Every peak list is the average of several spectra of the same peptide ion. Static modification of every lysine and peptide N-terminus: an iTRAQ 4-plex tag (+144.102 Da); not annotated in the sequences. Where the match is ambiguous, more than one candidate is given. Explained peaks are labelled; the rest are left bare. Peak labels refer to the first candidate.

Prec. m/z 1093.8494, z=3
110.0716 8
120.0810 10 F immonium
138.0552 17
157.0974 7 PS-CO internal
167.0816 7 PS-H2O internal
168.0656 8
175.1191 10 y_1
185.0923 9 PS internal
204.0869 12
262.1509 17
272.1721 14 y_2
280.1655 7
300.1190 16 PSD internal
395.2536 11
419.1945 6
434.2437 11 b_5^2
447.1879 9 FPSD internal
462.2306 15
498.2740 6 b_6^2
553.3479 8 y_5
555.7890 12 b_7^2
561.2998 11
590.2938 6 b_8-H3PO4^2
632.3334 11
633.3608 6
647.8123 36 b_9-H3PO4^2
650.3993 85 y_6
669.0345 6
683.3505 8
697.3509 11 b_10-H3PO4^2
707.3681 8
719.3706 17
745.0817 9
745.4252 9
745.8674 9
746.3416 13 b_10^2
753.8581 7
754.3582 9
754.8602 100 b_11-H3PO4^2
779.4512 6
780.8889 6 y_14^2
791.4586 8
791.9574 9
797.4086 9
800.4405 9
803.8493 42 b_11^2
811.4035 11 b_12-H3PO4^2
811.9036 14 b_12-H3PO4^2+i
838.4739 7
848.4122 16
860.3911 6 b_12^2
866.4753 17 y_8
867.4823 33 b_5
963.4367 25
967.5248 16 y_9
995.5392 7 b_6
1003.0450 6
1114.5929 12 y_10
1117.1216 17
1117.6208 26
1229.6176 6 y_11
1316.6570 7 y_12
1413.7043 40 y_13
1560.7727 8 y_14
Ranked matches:
1. KTSFDQDS(ph)DVDIFPSDFTSEPPALPR, 99%
Share of listed intensity explained: 63% | Backbone bonds with an ion: 16 of 25 | Source protein: DNA topoisomerase 2-beta (Top2b, Q64511) | Location: 1561-1586

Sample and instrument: Organism(s): Mus musculus. Fragmentation mode: HCD.